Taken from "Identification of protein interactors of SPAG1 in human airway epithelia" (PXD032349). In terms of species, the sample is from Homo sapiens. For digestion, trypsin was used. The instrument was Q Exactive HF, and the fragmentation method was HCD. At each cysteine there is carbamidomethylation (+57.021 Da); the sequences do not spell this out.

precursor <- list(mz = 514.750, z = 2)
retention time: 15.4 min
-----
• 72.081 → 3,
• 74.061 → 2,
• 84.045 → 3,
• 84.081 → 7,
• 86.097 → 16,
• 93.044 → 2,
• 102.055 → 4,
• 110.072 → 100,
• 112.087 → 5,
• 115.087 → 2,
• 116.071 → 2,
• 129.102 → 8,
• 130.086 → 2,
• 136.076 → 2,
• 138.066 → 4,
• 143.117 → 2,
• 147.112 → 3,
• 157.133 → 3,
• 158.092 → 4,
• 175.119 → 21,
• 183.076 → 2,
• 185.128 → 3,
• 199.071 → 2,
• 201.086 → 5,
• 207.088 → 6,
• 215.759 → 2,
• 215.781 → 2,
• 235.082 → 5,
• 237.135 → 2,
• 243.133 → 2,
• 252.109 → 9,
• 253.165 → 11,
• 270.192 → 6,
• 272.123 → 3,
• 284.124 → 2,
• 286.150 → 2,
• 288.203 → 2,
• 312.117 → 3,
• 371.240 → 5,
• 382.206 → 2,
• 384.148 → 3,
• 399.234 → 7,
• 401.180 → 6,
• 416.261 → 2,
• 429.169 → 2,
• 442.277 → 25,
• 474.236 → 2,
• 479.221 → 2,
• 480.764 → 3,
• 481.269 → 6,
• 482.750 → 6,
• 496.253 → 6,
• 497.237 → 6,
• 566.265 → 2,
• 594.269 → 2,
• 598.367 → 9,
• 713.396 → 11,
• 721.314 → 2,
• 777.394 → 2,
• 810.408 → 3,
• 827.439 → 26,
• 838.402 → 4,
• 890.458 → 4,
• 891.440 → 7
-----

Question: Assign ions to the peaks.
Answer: y1+ +R = 175.12, y2+ +L = 288.20, y6+ = 777.39, y7+ +N = 891.44, b2+ +HN = 252.11, b5+ +DNI = 594.27, y1-NH3+ = 158.09, y2-H2O+ = 270.19, y3-CH4SO+ = 371.24, y5-CH4SO+ = 598.37, y6-CH4SO+ = 713.40, y7-CH4SO+ = 827.44, b2-NH3+ = 235.08, a5+ = 566.27, precursor-CH4SO++ = 482.75, L/I immonium = 86.10, H immonium = 110.07, R-NH3 immonium = 112.09

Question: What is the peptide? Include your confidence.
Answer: HNDNIM(+15.99)LR, probability 0.99

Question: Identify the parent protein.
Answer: Phosphatidylinositol 4-phosphate 3-kinase C2 domain-containing subunit alpha (PIK3C2A, O00443), residues 1252 to 1259.